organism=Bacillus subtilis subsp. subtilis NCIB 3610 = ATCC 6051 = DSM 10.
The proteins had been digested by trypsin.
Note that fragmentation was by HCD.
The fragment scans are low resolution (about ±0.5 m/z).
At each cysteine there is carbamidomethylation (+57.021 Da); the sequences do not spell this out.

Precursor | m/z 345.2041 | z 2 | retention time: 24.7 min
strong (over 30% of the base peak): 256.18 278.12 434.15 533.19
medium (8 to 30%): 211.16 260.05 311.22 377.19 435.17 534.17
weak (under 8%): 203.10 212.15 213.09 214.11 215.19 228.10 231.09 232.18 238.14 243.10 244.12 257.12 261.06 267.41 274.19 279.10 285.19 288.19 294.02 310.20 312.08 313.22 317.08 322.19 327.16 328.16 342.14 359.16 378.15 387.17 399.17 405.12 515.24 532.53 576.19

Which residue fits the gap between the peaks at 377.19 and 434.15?
With a residue mass of 57.02, glycine (G) matches the gap of 56.96.

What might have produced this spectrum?
GVVGVMK, probability 99%

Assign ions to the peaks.
278.12 -> y_2 | 377.19 -> y_3 | 434.15 -> y_4 | 533.19 -> y_5 | 256.18 -> b_3 | 313.22 -> b_4 | 260.05 -> y_2-H2O | 359.16 -> y_3-H2O | 378.15 -> y_3 isotope | 435.17 -> y_4 isotope | 534.17 -> y_5 isotope

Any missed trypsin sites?
The peptide contains none.